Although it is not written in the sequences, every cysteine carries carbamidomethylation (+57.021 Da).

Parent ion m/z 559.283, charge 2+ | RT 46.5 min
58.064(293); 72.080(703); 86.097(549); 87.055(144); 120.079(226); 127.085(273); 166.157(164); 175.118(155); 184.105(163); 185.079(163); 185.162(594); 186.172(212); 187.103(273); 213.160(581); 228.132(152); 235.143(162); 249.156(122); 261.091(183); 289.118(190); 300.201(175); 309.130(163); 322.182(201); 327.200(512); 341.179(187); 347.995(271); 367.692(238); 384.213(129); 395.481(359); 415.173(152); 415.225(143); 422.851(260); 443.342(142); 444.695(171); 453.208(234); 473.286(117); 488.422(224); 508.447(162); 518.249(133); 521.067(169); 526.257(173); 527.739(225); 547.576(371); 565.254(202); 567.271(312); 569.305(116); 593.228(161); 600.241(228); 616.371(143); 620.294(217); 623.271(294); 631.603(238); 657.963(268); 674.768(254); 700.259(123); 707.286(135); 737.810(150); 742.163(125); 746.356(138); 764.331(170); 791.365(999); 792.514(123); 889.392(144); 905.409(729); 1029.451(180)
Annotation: 175.118 y1 +R, 322.182 y2 +F, 623.271 y5 +DAD, 791.365 y7 +PA, 905.409 y8 +N, 453.208 y8++, 213.160 b2 +VI, 327.200 b3 +N, 444.695 y8-NH3++, 185.162 a2, 72.080 imm. V, 86.097 imm. L/I, 87.055 imm. N, 120.079 imm. F
Candidate: VINPADADFR
Estimated probability: 99%
PTMs: none
Bonds covered: 5 of 9
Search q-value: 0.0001
Protein: Universal stress protein (usp24, I3R749)
Taxon: Haloferax mediterranei
Neutral mass: 1116.551 Da
Order not fixed by the main ion series: V1-I2, P4-A5, D6-D8

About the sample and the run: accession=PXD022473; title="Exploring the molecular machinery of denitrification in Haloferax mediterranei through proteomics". The material is from Haloferax mediterranei ATCC 33500. Sample conditions: strain: R-4 (ATCC 33500); material: membrane fraction (detergent micelles); genotype: wild type; treatment: anaerobic with 50 mM nitrate (denitrifying); time: 6 days anaerobic incubation; medium: 20% salt water with 0.5% yeast extract; extract: Triton X-100 solubilised membrane proteins; method: reversed-phase peptide LC, positive ESI QTOF, Auto MS/MS. The proteins were cleaved with trypsin. Method used for fragmentation: CID.